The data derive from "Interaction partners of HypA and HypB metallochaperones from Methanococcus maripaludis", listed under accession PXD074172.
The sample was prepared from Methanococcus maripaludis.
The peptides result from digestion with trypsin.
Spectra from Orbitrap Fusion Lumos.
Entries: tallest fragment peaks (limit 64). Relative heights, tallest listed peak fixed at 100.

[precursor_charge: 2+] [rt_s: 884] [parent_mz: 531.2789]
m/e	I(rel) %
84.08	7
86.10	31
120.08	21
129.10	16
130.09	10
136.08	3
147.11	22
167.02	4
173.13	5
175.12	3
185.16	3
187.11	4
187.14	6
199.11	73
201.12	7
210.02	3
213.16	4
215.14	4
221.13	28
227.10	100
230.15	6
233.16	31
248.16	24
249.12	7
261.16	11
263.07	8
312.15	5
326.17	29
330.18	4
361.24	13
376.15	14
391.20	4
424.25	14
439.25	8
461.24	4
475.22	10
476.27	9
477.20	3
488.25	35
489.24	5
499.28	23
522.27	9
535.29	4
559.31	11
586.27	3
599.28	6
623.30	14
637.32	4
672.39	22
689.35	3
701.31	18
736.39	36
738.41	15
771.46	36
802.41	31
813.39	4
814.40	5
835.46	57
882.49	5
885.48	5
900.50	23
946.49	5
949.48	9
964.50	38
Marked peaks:
y_1: 147.11
y_2: 248.16
y_3: 361.24
y_4: 476.27
y_5: 623.30
y_5^2: 312.15
y_6: 736.39
y_7: 835.46
y_8: 964.50
b_2: 227.10
b_3: 326.17
b_4: 439.25
b_6: 701.31
b_7: 814.40
y_1-18: 129.10
y_1-17: 130.09
y_2-18: 230.15
y_5-64: 559.31
y_6-64: 672.39
y_7-64: 771.46
y_8-64: 900.50
y_8-18: 946.49
b_6-64: 637.32
a_2: 199.11
precursor-64^2: 499.28
precursor-18^2: 522.27
internal VL-28: 185.16
internal IT-28: 187.14
internal VL: 213.16
internal IT: 215.14
internal M[Oxidation]D: 263.07
internal LM[Oxidation]D: 376.15
internal VLM[Oxidation]D: 475.22
internal M[Oxidation]DIT: 477.20
internal EVLM[Oxidation]: 489.24
Imm-K-17: 84.08
Imm-L/I: 86.10
Candidates:
1. PEVLM[Oxidation]DITK (99%)
PTMs: oxidation on M5
Monoisotopic mass: 1060.5474 Da
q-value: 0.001
Measured neutral mass: 1060.543 Da
Termini: one end was not made by the enzyme
Residues whose order the peaks leave open: none